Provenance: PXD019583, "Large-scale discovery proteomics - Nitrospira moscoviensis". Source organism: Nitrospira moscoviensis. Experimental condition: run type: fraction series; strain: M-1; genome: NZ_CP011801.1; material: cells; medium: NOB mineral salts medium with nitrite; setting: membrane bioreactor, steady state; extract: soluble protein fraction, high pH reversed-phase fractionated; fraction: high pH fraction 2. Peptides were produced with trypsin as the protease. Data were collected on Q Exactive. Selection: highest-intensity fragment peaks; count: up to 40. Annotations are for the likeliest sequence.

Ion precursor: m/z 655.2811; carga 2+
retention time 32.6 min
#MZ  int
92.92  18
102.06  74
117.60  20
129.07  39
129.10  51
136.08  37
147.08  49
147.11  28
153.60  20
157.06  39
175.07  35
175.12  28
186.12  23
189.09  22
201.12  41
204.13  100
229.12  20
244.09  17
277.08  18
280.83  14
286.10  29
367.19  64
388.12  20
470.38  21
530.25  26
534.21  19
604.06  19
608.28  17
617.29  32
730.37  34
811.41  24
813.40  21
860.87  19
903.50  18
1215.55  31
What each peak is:
mz,ion
102.06,imm(E)
129.10,y1-H2O
136.08,imm(Y)
147.08,a2
147.11,y1
157.06,b2-H2O
175.07,b2
186.12,y2-H2O
201.12,internal-IS
204.13,y2
277.08,internal-EM[+15.9949]
286.10,b3-H2O
367.19,y3
530.25,y4
617.29,y5
730.37,y6
813.40,y7-CH4SO
Match: SSEEM[+15.9949]ISYYGK
Conf.: 0.99
Also possible: none
Mods: oxidation on M5 | Calculated mass: 1308.5544 Da | From protein: Enolase (eno, A0A0K2GFS9) | Location: 265-275 | Organism: Nitrospira moscoviensis | Precursor neutral mass: 1308.548 Da